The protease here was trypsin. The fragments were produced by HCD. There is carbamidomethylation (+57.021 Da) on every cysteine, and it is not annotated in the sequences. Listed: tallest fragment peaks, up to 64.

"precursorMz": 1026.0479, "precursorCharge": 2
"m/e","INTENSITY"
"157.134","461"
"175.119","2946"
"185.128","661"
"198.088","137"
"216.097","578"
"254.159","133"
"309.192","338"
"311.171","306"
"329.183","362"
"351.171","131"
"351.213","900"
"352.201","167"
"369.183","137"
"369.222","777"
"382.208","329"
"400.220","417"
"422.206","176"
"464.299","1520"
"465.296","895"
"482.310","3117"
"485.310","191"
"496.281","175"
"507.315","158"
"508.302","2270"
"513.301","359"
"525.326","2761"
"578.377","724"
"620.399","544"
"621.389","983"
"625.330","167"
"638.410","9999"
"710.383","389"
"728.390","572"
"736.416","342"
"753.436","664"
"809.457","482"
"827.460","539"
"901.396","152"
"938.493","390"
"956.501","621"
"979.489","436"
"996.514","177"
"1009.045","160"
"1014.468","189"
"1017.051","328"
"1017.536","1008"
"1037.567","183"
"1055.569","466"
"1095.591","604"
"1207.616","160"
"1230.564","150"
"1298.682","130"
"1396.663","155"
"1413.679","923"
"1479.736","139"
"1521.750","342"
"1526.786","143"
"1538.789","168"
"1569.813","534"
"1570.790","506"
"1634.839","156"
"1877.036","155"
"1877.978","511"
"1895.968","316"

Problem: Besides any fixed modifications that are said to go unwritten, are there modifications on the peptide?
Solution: No, there is none to report.

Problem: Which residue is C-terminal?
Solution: Arginine, written R.

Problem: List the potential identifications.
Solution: ALSQLGSAVEVNEDIPPRR [confident]

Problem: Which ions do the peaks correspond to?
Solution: 175.119 (y1), 525.326 (y4), 638.410 (y5), 753.436 (y6), 996.514 (y8), 1095.591 (y9), 1538.789 (y14), 185.128 (b2), 400.220 (b4), 513.301 (b5), 728.390 (b8), 827.460 (b9), 956.501 (b10), 1055.569 (b11), 1413.679 (b14), 1526.786 (b15), 507.315 (y4-18), 508.302 (y4-17), 621.389 (y5-17), 736.416 (y6-17), 979.489 (y8-17), 1207.616 (y10-17), 1521.750 (y14-17), 1634.839 (y15-17), 382.208 (b4-18), 496.281 (b5-17), 710.383 (b8-18), 809.457 (b9-18), 938.493 (b10-18), 1037.567 (b11-18), 1396.663 (b14-17), 157.134 (a2), 485.310 (a5), 1017.051 (precursor-18^2), 1017.536 (precursor-17^2), 198.088 (internal-SQ-18), 216.097 (internal-SQ), 254.159 (internal-PR), 311.171 (internal-LSQ-18), 329.183 (internal-LSQ), 351.213 (internal-PPR), 464.299 (internal-IPPR)